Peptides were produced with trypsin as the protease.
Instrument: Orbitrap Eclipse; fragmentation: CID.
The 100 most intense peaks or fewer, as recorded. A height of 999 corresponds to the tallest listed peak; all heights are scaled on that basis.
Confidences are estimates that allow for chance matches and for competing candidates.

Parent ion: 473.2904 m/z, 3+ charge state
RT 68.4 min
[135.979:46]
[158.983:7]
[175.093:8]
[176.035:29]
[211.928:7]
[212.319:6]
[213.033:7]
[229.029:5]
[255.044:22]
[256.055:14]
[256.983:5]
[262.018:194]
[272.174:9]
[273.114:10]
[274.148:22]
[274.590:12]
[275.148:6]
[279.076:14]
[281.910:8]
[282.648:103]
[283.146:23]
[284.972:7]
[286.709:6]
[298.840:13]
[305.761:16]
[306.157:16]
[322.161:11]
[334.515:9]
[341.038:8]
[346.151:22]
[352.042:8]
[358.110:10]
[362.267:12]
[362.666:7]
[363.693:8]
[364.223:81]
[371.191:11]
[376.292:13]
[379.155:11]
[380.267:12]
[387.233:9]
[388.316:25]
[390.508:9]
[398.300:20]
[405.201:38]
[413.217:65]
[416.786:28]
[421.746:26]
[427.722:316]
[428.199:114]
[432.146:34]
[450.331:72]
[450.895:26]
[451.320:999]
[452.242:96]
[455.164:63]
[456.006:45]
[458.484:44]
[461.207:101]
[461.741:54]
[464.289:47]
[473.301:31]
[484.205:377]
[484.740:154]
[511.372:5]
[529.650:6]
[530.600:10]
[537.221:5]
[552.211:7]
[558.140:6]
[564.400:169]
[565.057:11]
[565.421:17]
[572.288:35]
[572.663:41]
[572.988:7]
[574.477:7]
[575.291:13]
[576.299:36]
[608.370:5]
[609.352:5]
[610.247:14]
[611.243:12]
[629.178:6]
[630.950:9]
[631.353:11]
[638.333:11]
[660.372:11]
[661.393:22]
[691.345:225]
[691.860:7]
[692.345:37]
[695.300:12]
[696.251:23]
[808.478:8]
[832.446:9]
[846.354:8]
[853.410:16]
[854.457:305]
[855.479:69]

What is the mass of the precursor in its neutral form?
The m/z less the proton mass (1.00728), all multiplied by 3, is 1416.849 Da.

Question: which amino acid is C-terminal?
K, lysine.

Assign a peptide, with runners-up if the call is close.
[TMTpro]-ASIDYLK[TMTpro]
Posterior probability: 0.99

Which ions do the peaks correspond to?
- y(1), 451.320
- b(5), 854.457
- y(2), 564.400
- y(3)^2, 364.223
- y(4)^2, 421.746

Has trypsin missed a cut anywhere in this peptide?
Zero.